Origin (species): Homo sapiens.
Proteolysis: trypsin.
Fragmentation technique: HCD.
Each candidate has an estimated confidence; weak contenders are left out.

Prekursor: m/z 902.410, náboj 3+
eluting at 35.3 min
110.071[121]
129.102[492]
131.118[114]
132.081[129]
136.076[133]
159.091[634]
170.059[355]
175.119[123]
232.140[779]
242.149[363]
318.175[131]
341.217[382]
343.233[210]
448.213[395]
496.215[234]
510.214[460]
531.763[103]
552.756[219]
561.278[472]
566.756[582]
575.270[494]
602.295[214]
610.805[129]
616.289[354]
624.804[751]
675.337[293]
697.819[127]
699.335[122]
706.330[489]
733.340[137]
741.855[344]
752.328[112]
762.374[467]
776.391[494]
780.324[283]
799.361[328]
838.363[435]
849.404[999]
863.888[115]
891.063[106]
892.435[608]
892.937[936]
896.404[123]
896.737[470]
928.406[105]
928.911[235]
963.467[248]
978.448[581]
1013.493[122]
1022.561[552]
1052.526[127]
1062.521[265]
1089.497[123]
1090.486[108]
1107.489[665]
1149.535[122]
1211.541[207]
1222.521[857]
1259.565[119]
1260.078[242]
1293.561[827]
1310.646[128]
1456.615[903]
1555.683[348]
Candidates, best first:
1. WPENKEDHLVYADEESSNITDGR via the M+1 peak 90%
PTMs: none | Molecular formula: C115H170N32O44 | Monoisotopic mass: 2703.2049 Da | Protein match: Nuclear pore complex protein Nup153 (NUP153, P49790) | Protein positions: 78-100 | Species: Homo sapiens | Order taken from the database: P2-N4, K5-L9, N18-I19, T20-D21
Fragment ions: 110.071 -> Imm-H, 136.076 -> Imm-Y, 159.091 -> Imm-W, 175.119 -> y1, 232.140 -> y2, 448.213 -> y4, 510.214 -> b8-NH3++, 566.756 -> b9-NH3++, 575.270 -> b9++, 616.289 -> b10-NH3++, 624.804 -> b10++, 675.337 -> y6, 697.819 -> b11-NH3++, 706.330 -> b11++, 733.340 -> b12-NH3++, 741.855 -> b12++, 762.374 -> y7, 799.361 -> b13++, 849.404 -> y8, 863.888 -> b14++, 896.404 -> precursor-NH3+++, 896.737 -> precursor-NH3+++ isotope, 928.406 -> b15++, 928.911 -> b15++ isotope, 978.448 -> y9, 1089.497 -> y19++, 1107.489 -> y10, 1149.535 -> b9, 1222.521 -> y11, 1259.565 -> y22++, 1260.078 -> y22++ isotope, 1293.561 -> y12, 1456.615 -> y13, 1555.683 -> y14